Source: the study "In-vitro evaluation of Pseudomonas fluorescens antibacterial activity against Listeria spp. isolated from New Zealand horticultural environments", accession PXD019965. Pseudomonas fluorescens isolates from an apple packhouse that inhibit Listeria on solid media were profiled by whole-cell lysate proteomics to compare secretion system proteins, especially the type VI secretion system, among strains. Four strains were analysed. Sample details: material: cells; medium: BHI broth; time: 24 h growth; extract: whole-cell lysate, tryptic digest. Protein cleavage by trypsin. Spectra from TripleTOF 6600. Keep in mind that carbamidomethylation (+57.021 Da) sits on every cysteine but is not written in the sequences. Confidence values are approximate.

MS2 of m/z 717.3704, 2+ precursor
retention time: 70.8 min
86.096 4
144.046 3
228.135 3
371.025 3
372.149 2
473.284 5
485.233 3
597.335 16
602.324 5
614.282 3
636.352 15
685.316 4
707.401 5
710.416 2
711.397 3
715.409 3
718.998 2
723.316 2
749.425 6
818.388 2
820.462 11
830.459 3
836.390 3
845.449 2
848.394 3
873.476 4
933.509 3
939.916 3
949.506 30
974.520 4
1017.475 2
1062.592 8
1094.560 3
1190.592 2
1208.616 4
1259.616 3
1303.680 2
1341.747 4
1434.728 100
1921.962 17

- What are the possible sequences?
  ADGQIEALYAQVR 99%

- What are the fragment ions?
  86.096 L/I immonium, 372.149 b4, 473.284 y4, 485.233 b5, 614.282 b6, 636.352 y5, 685.316 b7, 749.425 y6, 820.462 y7, 949.506 y8, 1062.592 y9, 1259.616 b12

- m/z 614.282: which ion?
  mz=614.282; ion=b6; description=the first 6 residues (ADGQIE), charge 1+

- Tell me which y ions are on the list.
  y4, y5, y6, y7, y8 and y9.

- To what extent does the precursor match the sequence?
  That is an error of -3.3 ppm, since the calculated m/z is 717.3728.

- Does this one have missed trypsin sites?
  None present.